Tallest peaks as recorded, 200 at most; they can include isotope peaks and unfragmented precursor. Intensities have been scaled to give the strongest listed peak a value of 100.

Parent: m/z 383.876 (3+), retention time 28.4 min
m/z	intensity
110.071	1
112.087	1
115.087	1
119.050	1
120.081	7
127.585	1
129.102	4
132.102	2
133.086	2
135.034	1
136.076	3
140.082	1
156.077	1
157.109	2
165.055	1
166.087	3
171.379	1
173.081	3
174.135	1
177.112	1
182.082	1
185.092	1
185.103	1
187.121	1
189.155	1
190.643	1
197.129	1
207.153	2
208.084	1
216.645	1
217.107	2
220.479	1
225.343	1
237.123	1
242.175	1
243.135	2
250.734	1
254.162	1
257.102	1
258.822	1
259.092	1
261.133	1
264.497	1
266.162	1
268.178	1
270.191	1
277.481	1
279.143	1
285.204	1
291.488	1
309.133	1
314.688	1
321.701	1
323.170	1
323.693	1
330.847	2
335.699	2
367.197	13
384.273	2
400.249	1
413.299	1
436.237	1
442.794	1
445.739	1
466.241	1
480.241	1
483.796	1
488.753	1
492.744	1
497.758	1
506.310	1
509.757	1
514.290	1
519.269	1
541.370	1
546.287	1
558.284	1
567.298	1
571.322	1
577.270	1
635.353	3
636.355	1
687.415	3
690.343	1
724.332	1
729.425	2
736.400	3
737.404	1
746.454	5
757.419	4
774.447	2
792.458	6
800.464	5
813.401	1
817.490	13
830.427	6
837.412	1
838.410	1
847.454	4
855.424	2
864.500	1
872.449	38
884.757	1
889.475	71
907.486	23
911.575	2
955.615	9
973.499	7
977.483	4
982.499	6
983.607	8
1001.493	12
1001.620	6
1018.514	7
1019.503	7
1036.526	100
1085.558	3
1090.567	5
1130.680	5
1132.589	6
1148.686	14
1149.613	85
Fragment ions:
y1 +L	132.102
y6	690.343
y7 +F	837.412
b2^2 +RR	157.109
b4^2 +FA	266.162
b5 +R	687.415
b6 +S	774.447
b7 +D	889.475
b8 +E	1018.514
b8^2	509.757
y2-18	243.135
b4-17	514.290
b5-17^2	335.699
b6-17	757.419
b7-17	872.449
b7-18^2	436.237
b8-17	1001.493
a6	746.454
p	1149.613
imm. R-17	112.087
imm. F	120.081
y7+i	838.410
Likeliest peptide: RRFARSDEL - confident
Mods: none | Calculated monoisotopic mass: 1148.6051 Da | Explained intensity: 43% | Bonds covered: 7 of 8 | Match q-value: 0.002 | Species: Homo sapiens | Order taken from the database: none
Likely interfering peptide: RKKTERLAF (3+), giving y1 166.087, y2 237.123, b2 285.204, b3 413.299, y4 506.310, y5 635.353, y6 736.400, y7 864.500, b8 983.607

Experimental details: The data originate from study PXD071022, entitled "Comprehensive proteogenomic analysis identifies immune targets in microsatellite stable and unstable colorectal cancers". The biological source of the sample is Homo sapiens. Sample conditions: material: primary tumor tissue (colon); clinical group: colorectal adenocarcinoma; extract: HLA class I peptides (W6/32 immunoprecipitation). Undigested sample; no protease applied. The mass spectrometer used for acquisition was Orbitrap Ascend.